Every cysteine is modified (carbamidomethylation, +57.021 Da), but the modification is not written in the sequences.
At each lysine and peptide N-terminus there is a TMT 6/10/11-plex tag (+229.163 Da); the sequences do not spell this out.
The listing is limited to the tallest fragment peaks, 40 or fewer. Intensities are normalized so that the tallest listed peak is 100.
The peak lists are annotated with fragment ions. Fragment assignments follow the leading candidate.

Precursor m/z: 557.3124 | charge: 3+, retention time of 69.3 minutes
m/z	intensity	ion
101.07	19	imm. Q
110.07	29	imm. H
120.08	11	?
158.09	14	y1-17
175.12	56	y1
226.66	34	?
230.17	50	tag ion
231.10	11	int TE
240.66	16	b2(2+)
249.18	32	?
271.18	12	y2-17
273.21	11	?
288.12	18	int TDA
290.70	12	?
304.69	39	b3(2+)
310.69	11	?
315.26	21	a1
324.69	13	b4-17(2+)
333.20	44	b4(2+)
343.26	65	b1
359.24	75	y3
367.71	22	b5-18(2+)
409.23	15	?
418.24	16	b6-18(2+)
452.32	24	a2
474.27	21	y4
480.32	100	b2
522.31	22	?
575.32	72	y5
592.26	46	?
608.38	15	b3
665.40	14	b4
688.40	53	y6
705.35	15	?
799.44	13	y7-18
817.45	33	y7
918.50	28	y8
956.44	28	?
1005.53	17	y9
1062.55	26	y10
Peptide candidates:
#1 LHQGSTEITDAIR, high
Mods: only the fixed ones
Calculated mass: 1668.8998 Da
Precursor mass error: +9.3 ppm
Bonds covered: 11 of 12
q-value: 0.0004
Source protein: Carbamoyl phosphate synthase large chain (carB, B8FT10)
Position in protein: 993-1005
Taxon: Desulfitobacterium hafniense
Neutral mass: 1668.915 Da

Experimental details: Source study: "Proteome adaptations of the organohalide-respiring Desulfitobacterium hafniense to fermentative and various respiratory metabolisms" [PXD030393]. The sample was obtained from Desulfitobacterium hafniense DCB-2. Sample conditions: strain: DCB-2; material: cells; extract: OFF-Gel peptide fraction; fraction: 04. Proteolysis was carried out with trypsin. Note that the data were acquired on Orbitrap Fusion Lumos with HCD fragmentation.